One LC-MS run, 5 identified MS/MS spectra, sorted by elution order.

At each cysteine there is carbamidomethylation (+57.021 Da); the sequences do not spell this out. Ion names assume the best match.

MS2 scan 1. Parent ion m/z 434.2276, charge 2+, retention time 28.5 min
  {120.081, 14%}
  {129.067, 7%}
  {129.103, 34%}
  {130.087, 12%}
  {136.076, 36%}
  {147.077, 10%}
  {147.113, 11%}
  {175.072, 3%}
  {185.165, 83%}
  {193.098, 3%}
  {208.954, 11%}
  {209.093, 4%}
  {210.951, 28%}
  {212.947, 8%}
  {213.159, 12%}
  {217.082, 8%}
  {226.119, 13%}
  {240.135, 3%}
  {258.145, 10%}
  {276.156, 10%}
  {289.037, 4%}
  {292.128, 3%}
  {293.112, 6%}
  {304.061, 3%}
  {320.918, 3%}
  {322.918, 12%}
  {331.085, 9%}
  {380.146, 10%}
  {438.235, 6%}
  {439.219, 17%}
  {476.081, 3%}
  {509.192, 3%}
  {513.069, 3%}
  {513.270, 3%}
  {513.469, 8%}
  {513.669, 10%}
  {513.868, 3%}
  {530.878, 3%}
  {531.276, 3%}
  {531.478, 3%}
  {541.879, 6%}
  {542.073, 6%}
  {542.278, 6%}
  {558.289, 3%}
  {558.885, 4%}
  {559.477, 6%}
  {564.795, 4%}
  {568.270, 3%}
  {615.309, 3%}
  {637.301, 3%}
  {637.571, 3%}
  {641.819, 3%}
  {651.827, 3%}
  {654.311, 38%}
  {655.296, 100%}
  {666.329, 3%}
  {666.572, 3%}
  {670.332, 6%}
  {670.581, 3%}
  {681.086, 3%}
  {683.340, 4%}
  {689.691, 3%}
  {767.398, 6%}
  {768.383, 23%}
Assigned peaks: 129.103 [y1-H2O], 130.087 [y1-NH3], 136.076 [imm(Y)], 147.113 [y1], 185.165 [a2], 213.159 [b2], 217.082 [internal SE], 258.145 [y2-H2O], 276.156 [y2], 293.112 [internal EY], 380.146 [internal SEY], 439.219 [y3], 509.192 [internal SEYQ[Deamidated]], 568.270 [y4], 655.296 [y5], 768.383 [y6]
Best hit: VISEYQ[Deamidated]K
P(correct): 99%
Monoisotopic mass: 866.4385 Da
Protein match: N-acetylneuraminate-9-phosphate synthase (NANS, Q9NR45)
Taxon: Homo sapiens
Observed mass: 866.441 Da
Stretches of unproven order: none

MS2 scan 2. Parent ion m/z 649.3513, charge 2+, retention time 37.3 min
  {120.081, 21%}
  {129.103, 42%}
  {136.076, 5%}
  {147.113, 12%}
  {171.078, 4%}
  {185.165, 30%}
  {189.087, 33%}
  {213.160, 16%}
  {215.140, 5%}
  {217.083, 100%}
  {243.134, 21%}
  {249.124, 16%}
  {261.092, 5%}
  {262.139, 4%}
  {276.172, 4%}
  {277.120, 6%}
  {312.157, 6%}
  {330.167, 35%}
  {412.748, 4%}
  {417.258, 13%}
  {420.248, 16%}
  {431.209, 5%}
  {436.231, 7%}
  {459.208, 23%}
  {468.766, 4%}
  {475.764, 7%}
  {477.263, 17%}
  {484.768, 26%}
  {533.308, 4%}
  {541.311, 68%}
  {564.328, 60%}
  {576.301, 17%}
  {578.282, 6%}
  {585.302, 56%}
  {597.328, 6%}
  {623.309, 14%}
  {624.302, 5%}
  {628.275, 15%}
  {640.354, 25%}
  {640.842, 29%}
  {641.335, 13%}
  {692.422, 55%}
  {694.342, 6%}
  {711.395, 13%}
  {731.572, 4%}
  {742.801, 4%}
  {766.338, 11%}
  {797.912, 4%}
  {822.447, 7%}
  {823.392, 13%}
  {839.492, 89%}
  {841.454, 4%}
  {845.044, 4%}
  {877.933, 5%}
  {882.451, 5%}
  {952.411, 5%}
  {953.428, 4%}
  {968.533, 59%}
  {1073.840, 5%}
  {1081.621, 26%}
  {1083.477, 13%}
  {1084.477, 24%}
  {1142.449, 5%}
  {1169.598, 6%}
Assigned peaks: 120.081 [imm(F)], 129.103 [y1-H2O], 147.113 [y1], 189.087 [a2], 215.140 [internal EL-CO], 217.083 [b2], 243.134 [internal EL], 249.124 [internal EF-CO], 276.172 [internal FK], 277.120 [internal EF], 312.157 [b3-H2O], 330.167 [b3], 417.258 [y3], 420.248 [y6++], 459.208 [b4], 475.764 [y7-H2O++], 484.768 [y7++], 541.311 [y8++], 564.328 [y4], 576.301 [b9++], 597.328 [y9-NH3++], 640.842 [precursor-NH3++], 692.422 [y5], 839.492 [y6], 968.533 [y7], 1081.621 [y8]
Best hit: SELEFKFNRK
P(correct): 99%
Monoisotopic mass: 1296.6826 Da
Protein match: N-acetylneuraminate-9-phosphate synthase (NANS, Q9NR45)
Taxon: Homo sapiens
Observed mass: 1296.688 Da
Stretches of unproven order: S1-E2, N8-R9

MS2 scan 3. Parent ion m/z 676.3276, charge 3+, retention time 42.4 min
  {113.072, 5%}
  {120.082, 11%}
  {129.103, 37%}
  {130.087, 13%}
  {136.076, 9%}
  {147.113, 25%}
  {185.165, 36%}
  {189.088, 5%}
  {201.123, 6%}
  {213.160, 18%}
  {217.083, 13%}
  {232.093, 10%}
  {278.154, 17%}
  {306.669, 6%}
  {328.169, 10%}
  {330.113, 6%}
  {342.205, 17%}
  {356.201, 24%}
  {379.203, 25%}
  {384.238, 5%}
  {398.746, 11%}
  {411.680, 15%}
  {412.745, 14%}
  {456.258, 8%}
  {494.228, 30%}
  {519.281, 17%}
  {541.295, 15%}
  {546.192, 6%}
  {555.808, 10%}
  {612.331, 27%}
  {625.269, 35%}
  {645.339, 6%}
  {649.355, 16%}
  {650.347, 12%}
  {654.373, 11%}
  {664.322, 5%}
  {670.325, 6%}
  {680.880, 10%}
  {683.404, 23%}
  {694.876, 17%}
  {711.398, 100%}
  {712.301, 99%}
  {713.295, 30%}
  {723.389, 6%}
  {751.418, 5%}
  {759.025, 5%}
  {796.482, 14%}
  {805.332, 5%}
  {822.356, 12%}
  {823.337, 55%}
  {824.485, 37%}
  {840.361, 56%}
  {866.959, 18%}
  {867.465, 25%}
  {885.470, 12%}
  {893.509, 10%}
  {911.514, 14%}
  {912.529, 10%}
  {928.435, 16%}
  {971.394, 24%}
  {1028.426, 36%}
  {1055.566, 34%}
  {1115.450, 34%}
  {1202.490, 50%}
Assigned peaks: 129.103 [y1-H2O], 130.087 [y1-NH3], 147.113 [y1], 185.165 [internal VI-CO], 189.088 [internal DT-CO], 201.123 [internal IS], 213.160 [internal VI], 217.083 [internal DT], 232.093 [internal SSG], 278.154 [y2], 328.169 [internal PMV], 379.203 [y3], 411.680 [y7-H2O++], 494.228 [y4], 625.269 [y5], 670.325 [precursor-H2O+++], 712.301 [y6], 822.356 [y7-H2O], 823.337 [y7-NH3], 840.361 [y7], 928.435 [y17++], 971.394 [y8], 1028.426 [y9], 1115.450 [y10], 1202.490 [y11]
Best hit: [Carbamyl]-KGRPMVISSGMQSMDTMK
P(correct): 98%
Monoisotopic mass: 2025.9468 Da
Protein match: N-acetylneuraminate-9-phosphate synthase (NANS, Q9NR45)
Taxon: Homo sapiens
Observed mass: 2025.961 Da
Stretches of unproven order: G2-I7

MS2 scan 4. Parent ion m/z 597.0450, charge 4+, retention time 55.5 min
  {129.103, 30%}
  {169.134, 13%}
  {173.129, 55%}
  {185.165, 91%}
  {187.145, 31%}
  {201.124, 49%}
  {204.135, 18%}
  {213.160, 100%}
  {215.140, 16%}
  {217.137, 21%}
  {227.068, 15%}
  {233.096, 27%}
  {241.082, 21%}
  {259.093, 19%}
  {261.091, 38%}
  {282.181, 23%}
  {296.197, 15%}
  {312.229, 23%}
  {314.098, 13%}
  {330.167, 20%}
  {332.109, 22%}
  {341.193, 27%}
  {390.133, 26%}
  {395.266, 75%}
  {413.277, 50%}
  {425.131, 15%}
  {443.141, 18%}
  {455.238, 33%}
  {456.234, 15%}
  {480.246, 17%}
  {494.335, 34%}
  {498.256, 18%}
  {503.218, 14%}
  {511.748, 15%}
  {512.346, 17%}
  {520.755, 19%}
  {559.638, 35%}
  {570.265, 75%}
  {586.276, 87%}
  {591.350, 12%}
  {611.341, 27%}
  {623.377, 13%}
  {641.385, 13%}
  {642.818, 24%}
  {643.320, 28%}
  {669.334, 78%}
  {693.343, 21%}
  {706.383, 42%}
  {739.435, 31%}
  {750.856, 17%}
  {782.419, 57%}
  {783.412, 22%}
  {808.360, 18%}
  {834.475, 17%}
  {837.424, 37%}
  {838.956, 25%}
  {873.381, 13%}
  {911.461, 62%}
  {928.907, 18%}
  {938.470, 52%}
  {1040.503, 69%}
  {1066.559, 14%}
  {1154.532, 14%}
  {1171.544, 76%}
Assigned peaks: 129.103 [y1-H2O], 173.129 [internal VT-CO], 185.165 [a2], 187.145 [internal TI-CO], 201.124 [internal VT], 204.135 [y2], 213.160 [b2], 215.140 [internal TI], 233.096 [internal ME-CO], 241.082 [internal EE-H2O], 259.093 [internal EE], 261.091 [internal ME], 312.229 [b3], 314.098 [internal DDT-H2O], 330.167 [internal TVE], 332.109 [internal DDT], 341.193 [y3], 390.133 [internal MEE], 395.266 [b4-H2O], 413.277 [b4], 455.238 [y4], 456.234 [y8++], 494.335 [b5-H2O], 503.218 [internal IMEE], 511.748 [y9-H2O++], 512.346 [b5], 520.755 [y9++], 570.265 [y5], 586.276 [y10++], 623.377 [b6-H2O], 641.385 [b6], 642.818 [y11++], 643.320 [y11++ 13C], 669.334 [y6], 693.343 [y12++], 750.856 [y13++], 782.419 [y7], 911.461 [y8], 928.907 [y16-NH3++], 1040.503 [y9], 1171.544 [y10]
Best hit: VLVTVEEDDTIMEELVDNHGK
P(correct): 99%
Monoisotopic mass: 2384.1417 Da
Protein match: N-acetylneuraminate-9-phosphate synthase (NANS, Q9NR45)
Taxon: Homo sapiens
Observed mass: 2384.151 Da
Stretches of unproven order: V1-L2, E7-D8, G20-K21

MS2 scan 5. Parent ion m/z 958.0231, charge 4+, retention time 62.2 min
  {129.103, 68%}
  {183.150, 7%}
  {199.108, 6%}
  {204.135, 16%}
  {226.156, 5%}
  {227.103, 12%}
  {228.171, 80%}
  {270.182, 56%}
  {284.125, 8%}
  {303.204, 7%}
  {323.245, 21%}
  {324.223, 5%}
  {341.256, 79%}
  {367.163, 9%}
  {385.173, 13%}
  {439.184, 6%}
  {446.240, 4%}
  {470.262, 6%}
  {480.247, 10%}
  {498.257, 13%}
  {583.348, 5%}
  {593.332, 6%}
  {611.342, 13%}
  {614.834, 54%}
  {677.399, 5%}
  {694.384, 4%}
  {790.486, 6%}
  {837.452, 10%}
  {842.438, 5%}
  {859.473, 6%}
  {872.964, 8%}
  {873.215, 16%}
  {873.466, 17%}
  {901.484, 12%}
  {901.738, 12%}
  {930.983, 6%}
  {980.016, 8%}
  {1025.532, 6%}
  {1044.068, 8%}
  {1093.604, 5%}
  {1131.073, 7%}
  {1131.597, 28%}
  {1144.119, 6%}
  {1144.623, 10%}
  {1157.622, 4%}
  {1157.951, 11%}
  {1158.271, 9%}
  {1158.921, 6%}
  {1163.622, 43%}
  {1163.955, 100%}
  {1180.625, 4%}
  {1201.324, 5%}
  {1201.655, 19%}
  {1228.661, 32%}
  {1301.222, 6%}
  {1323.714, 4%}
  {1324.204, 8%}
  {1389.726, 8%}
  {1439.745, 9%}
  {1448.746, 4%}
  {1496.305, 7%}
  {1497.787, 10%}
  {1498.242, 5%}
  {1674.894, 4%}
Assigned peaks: 129.103 [y1-H2O], 199.108 [internal PE-CO], 204.135 [y2], 226.156 [internal PK], 227.103 [internal PE], 228.171 [b2], 270.182 [internal LVG], 284.125 [internal PEG], 303.204 [y3], 323.245 [b3-H2O], 341.256 [b3], 385.173 [internal PEGT], 439.184 [internal PPED], 446.240 [internal PKGY], 498.257 [internal PEGTI], 611.342 [internal PEGTIL], 614.834 [y11++], 677.399 [y6], 790.486 [y7], 837.452 [y15++], 872.964 [y32++++], 873.215 [y32++++ 13C], 873.466 [y32++++ 13C2], 980.016 [y18++], 1044.068 [y19++], 1093.604 [y20++], 1131.597 [y10], 1144.119 [y21++], 1144.623 [y21++ 13C], 1163.622 [y32+++], 1163.955 [y32+++ 13C], 1228.661 [y11], 1301.222 [b24++], 1439.745 [y26++], 1448.746 [y13]
Best hit: VKIPEGTILTMDMLTVKVGEPKGYPPEDIFNLVGK
P(correct): 99%
Monoisotopic mass: 3828.0457 Da
Protein match: N-acetylneuraminate-9-phosphate synthase (NANS, Q9NR45)
Taxon: Homo sapiens
Observed mass: 3828.063 Da
Stretches of unproven order: V1-K2, P4-L9, T10-L14, V18-E20, P21-K22, G23-Y24, P26-D28, F30-L32, G34-K35

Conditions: The sample analysed here came from Homo sapiens. The digestion used trypsin. Fragmentation was done with HCD.